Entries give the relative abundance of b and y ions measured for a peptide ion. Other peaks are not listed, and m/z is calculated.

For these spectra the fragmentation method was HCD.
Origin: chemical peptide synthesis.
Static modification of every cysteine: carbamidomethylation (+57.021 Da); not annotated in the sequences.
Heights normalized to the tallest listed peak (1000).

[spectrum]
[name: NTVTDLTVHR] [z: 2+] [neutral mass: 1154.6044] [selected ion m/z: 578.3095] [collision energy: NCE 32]
175.119 [150] y1;
216.098 [340] b2;
312.178 [100] y2;
313.193 [10] y5^2;
315.166 [80] b3;
370.706 [10] y6^2;
411.246 [80] y3;
416.214 [20] b4;
421.230 [60] y7^2;
470.764 [40] y8^2;
512.294 [250] y4;
521.288 [20] y9^2;
625.378 [320] y5;
740.405 [320] y6;
841.453 [1000] y7;
940.521 [420] y8;
1041.569 [10] y9

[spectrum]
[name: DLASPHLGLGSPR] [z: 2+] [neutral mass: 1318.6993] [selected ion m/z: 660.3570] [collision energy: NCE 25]
175.119 [10] y1;
229.118 [290] b2;
272.172 [70] y2;
300.155 [340] b3;
359.204 [30] y3;
387.187 [210] b4;
416.225 [140] y4;
418.741 [210] y8^2;
467.267 [1000] y9^2;
484.240 [20] b5;
510.783 [460] y10^2;
529.309 [50] y5;
546.301 [390] y11^2;
586.331 [410] y6;
602.844 [340] y12^2;
621.299 [110] b6;
699.415 [180] y7;
734.383 [150] b7;
791.405 [30] b8;
836.474 [90] y8;
904.489 [60] b9;
933.526 [510] y9;
961.510 [20] b10;
1020.559 [140] y10;
1048.542 [30] b11;
1091.596 [80] y11

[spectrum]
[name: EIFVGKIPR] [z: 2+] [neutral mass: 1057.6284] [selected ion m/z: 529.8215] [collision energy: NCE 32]
175.119 [50] y1;
243.134 [300] b2;
272.172 [140] y2;
285.690 [60] y5^2;
335.224 [110] y6^2;
385.256 [110] y3;
390.202 [140] b3;
408.758 [310] y7^2;
465.300 [50] y8^2;
513.351 [100] y4;
570.372 [1000] y5;
669.441 [420] y6;
816.509 [480] y7

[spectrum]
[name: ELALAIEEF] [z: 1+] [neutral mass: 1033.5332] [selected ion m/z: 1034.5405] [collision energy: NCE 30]
166.086 [90] y1;
243.134 [310] b2;
314.171 [1000] b3;
427.255 [420] b4;
498.292 [770] b5;
611.376 [110] b6

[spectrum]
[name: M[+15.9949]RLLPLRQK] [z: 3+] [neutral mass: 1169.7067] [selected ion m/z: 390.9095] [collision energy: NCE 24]
147.113 [100] y1;
209.118 [70] b3^2;
265.660 [60] b4^2;
304.144 [80] b2;
314.186 [70] b5^2;
321.208 [890] y5^2;
377.750 [30] y6^2;
417.228 [850] b3;
431.272 [190] y3;
434.292 [10] y7^2;
448.779 [110] b7^2;
512.808 [200] b8^2;
530.312 [790] b4;
544.357 [270] y4;
641.409 [1000] y5

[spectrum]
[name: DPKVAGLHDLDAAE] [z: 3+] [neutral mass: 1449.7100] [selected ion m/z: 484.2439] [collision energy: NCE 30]
148.060 [1000] y1;
213.087 [30] b2;
219.098 [140] y2;
341.182 [40] b3;
409.730 [150] b8^2;
440.250 [60] b4;
467.243 [150] b9^2;
511.287 [40] b5;
523.785 [760] b10^2;
568.309 [20] b6;
581.299 [470] b11^2;
616.817 [360] b12^2;
652.336 [100] b13^2;
681.393 [20] b7;
818.452 [20] b8;
1046.563 [10] b10

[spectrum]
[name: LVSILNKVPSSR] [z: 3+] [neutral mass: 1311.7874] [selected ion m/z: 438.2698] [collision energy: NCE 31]
175.119 [40] y1;
213.160 [180] b2;
223.622 [80] y4^2;
262.151 [10] y2;
300.192 [40] b3;
337.203 [30] y6^2;
349.183 [40] y3;
394.225 [70] y7^2;
413.276 [20] b4;
446.236 [1000] y4;
450.767 [180] y8^2;
507.309 [50] y9^2;
526.360 [10] b5;
545.304 [300] y5;
550.825 [460] y10^2;
600.359 [110] y11^2;
673.399 [170] y6;
768.498 [20] b7;
787.442 [230] y7;
900.526 [160] y8

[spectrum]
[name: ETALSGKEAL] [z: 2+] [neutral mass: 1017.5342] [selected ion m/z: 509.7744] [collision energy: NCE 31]
132.102 [280] y1;
203.139 [80] y2;
231.098 [140] b2;
302.135 [160] b3;
359.211 [100] y7^2;
460.277 [70] y4;
517.298 [350] y5;
604.330 [1000] y6;
717.414 [240] y7;
788.451 [300] y8;
887.447 [60] b9

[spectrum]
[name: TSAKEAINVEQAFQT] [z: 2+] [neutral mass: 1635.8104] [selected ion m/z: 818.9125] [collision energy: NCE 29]
120.066 [123] y1;
189.087 [154] b2;
248.124 [1000] y2;
260.124 [31] b3;
388.219 [138] b4;
395.193 [369] y3;
408.217 [277] b8^2;
457.751 [477] b9^2;
466.230 [92] y4;
517.262 [369] b5;
522.272 [615] b10^2;
586.301 [600] b11^2;
588.299 [708] b6;
594.288 [123] y5;
621.820 [984] b12^2;
695.354 [46] b13^2;
701.383 [1000] b7;
723.331 [92] y6;
768.389 [31] y14^2;
815.426 [662] b8;
914.494 [708] b9;
936.442 [46] y8;
1043.537 [554] b10;
1171.595 [308] b11;
1242.632 [523] b12;
1389.701 [323] b13

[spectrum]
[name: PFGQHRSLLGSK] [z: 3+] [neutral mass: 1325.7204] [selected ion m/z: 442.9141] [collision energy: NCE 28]
147.113 [60] y1;
234.145 [30] y2;
245.128 [50] b2;
291.166 [60] y3;
404.250 [20] y4;
405.704 [20] b7^2;
449.267 [50] y8^2;
462.246 [40] b8^2;
513.296 [20] y9^2;
518.788 [30] b9^2;
541.807 [670] y10^2;
547.299 [70] b10^2;
590.815 [50] b11^2;
604.366 [20] y6;
615.341 [1000] y11^2;
897.526 [10] y8

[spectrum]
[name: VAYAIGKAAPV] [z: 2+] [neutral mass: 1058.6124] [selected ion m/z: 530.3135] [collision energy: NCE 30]
118.086 [20] y1;
171.113 [360] b2;
215.139 [1000] y2;
286.176 [60] y3;
334.176 [360] b3;
387.729 [10] b8^2;
405.213 [260] b4;
445.261 [100] y9^2;
485.308 [50] y5;
518.297 [50] b5;
542.330 [540] y6;
575.319 [30] b6;
655.414 [510] y7;
703.414 [10] b7;
726.451 [370] y8;
774.451 [70] b8;
845.488 [280] b9;
889.514 [240] y9;
960.551 [70] y10

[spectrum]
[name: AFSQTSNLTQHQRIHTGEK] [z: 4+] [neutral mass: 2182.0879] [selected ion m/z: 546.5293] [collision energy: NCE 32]
147.113 [250] y1;
219.113 [360] b2;
306.145 [60] b3;
333.177 [120] y3;
434.225 [220] y4;
500.583 [40] b13^3;
550.289 [160] y14^3;
553.297 [200] y9^2;
571.283 [190] y5;
583.971 [120] y15^3;
617.326 [280] y10^2;
626.657 [60] y16^3;
655.668 [80] y17^3;
667.850 [560] y11^2;
684.367 [60] y6;
724.392 [370] y12^2;
781.413 [390] y13^2;
824.929 [610] y14^2;
875.443 [1000] b15^2;
1105.586 [60] y9